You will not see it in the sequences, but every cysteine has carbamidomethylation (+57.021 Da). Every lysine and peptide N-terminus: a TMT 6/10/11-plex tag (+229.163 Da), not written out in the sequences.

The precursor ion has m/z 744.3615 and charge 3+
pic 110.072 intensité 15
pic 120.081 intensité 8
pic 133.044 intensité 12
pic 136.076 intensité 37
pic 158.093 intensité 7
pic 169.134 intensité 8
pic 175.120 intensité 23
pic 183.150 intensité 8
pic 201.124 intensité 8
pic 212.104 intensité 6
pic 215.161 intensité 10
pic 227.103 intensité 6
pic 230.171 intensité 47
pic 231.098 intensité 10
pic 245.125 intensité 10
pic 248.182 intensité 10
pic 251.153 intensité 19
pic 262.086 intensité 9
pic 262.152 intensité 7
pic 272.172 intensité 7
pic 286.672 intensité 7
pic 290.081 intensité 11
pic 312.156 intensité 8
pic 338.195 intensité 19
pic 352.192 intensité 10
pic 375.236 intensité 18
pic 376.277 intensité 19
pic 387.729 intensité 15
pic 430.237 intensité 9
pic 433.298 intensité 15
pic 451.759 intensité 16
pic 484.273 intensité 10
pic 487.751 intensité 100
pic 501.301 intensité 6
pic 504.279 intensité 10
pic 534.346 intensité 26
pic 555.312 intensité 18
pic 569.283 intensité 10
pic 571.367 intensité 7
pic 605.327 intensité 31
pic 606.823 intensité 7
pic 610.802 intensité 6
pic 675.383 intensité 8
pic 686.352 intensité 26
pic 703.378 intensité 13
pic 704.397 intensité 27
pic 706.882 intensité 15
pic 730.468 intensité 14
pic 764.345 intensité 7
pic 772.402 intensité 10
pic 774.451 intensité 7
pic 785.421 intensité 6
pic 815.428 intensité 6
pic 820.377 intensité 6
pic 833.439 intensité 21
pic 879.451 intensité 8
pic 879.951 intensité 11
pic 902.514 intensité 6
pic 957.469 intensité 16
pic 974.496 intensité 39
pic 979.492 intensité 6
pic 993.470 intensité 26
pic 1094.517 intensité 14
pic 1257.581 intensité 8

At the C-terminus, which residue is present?
Arginine, R.

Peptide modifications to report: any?
Yes. Mods: deamidation on N7.

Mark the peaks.
- 175.120: y1+ +R
- 262.152: y2+ +S
- 375.236: y3+ +L
- 504.279: y4+ +E
- 605.327: y5+ +T
- 704.397: y6+ +V
- 833.439: y7+ +E
- 993.470: y8+ +C
- 1094.517: y9+ +T
- 1257.581: y10+ +Y
- 501.301: b2+ +RD
- 251.153: b2++
- 286.672: b3++ +A
- 703.378: b4+ +M
- 352.192: b4++
- 430.237: b6++ +VG
- 974.496: b7+ +N[Deamidated]
- 487.751: b7++
- 569.283: b8++ +Y
- 764.345: b11++ +TCE
- 158.093: y1-NH3+
- 245.125: y2-NH3+
- 815.428: y7-H2O+
- 484.273: b2-NH3+
- 555.312: b3-NH3+
- 686.352: b4-NH3+
- 785.421: b5-NH3+
- 957.469: b7-NH3+
- 610.802: b9-H2O++
- 675.383: a4+
- 201.124: internal-VT
- 231.098: internal-TE
- 262.086: internal-TC
- 290.081: internal-CE
- 133.044: immonium C(cam)
- 136.076: immonium Y
- 230.171: whole tag

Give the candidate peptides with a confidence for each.
  RDAMVGN[Deamidated]YTCEVTELSR 0.99

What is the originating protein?
Leukocyte surface antigen CD47 (Cd47, Q61735), residues 103 to 119.

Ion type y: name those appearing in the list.
y1, y2, y3, y4, y5, y6, y7, y8, y9 and y10.

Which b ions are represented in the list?
b2, b3, b4, b6, b7, b8 and b11.